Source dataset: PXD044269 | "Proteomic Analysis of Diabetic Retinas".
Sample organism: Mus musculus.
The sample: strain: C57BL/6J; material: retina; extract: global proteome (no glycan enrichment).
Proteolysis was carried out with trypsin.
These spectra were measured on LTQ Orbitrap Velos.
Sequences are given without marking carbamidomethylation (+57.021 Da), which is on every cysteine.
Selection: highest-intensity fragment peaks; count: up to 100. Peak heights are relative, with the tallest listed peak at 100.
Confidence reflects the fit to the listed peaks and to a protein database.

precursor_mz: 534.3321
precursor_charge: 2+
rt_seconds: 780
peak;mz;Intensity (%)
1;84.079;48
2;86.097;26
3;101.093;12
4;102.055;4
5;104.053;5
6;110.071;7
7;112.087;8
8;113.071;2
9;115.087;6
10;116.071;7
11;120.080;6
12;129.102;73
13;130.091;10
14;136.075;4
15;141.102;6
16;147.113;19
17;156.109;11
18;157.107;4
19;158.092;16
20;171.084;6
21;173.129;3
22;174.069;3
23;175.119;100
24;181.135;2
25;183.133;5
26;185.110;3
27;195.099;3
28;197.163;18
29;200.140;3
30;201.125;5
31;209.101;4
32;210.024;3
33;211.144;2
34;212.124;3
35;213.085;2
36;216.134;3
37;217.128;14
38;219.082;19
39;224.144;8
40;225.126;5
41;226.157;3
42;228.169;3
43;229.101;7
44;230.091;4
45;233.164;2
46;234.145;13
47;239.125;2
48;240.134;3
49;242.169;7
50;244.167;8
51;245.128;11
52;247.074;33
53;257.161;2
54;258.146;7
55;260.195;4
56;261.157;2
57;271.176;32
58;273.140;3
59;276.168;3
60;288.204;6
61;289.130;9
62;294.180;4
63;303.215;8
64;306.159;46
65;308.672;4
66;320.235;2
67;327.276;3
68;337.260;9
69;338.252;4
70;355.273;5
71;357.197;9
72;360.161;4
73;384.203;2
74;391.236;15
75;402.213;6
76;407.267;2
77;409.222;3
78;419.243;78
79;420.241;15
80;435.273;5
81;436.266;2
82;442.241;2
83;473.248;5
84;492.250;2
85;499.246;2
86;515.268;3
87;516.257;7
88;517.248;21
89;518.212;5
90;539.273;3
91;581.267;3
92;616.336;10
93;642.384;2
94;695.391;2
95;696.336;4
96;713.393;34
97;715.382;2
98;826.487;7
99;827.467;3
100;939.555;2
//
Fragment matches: 84.079 = immonium K-NH3 | 86.097 = immonium L/I | 102.055 = immonium E | 112.087 = immonium R-NH3 | 157.107 = y1-H2O+ | 158.092 = y1-NH3+ | 175.119 = y1+ | 303.215 = y2+ | 308.672 = y5++ | 327.276 = a3+ | 337.260 = b3-H2O+ | 355.273 = b3+ | 357.197 = y6++ | 616.336 = y5+ | 695.391 = y6-H2O+ | 713.393 = y6+ | 826.487 = y7+ | 939.555 = y8+
Assignment: KLLPPSEKR (confidence 0.98)
Modifications: none
Mass error: -0.2 ppm
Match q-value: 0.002
Order not fixed by the main ion series: P5-E7